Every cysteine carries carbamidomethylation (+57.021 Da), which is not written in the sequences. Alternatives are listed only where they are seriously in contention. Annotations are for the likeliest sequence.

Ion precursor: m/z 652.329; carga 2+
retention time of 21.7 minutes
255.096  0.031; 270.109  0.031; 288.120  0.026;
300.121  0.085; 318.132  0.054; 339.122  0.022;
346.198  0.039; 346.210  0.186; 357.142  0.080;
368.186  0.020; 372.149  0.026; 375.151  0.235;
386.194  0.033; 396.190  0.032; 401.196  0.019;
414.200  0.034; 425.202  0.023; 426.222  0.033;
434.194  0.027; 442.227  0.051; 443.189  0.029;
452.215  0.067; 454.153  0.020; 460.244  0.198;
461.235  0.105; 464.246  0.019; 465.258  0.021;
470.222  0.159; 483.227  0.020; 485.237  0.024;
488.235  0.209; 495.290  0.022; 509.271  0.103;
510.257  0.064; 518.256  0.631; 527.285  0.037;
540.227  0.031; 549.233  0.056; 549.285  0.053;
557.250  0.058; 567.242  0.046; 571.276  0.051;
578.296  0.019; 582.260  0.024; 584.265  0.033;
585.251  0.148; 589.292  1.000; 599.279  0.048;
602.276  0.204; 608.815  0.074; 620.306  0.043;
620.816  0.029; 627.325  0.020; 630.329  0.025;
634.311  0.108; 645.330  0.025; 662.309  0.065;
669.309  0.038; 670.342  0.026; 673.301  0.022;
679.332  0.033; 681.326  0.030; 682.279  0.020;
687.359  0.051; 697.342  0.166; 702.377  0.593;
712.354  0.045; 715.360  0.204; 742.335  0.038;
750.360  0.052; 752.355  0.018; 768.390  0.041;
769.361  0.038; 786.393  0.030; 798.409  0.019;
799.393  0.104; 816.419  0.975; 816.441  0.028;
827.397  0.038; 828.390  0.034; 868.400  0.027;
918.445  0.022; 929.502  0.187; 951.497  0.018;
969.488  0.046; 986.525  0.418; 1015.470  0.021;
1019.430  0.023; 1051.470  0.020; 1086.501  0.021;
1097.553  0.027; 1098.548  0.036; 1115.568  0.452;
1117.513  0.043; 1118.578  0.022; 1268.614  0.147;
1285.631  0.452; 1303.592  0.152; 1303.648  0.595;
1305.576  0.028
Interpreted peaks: 346.210 y4, 461.235 y5, 518.256 y6, 589.292 y7, 702.377 y8, 816.419 y9, 929.502 y10, 465.258 y10²⁺, 986.525 y11, 1115.568 y12, 608.815 y13²⁺, 318.132 b3, 375.151 b4, 488.235 b5, 602.276 b6, 715.360 b7, 786.393 b8, 1015.470 b11, 1086.501 b12, 571.276 y7-H2O, 798.409 y9-H2O, 799.393 y9-NH3, 969.488 y11-NH3, 1097.553 y12-H2O, 1098.548 y12-NH3, 549.285 y12-H2O²⁺, 300.121 b3-H2O, 357.142 b4-H2O, 470.222 b5-H2O, 584.265 b6-H2O, 585.251 b6-NH3, 697.342 b7-H2O, 768.390 b8-H2O, 769.361 b8-NH3, 1303.648 parent, 270.109 int(TEG-H2O), 288.120 int(TEG), 414.200 int(EGLN)
Suggested sequence: STEGLNLAGDGAAK
Probability: 0.99
Other possibilities: -
PTMs: none
Formula: C53H90N16O22
Calculated monoisotopic mass: 1302.6416 Da
Intensity explained: 71%
From protein: Flagellar hook-associated protein 1 (flaN, A0A0H3C503)
Residues: 226-239
Taxon: Caulobacter vibrioides
Observed mass: 1302.643 Da
Residues whose order the peaks leave open: A13-K14

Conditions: Organism of origin: Caulobacter vibrioides NA1000. Sample conditions: strain: NA1000; medium: PYE. The peptides result from digestion with trypsin. Instrument: timsTOF Pro.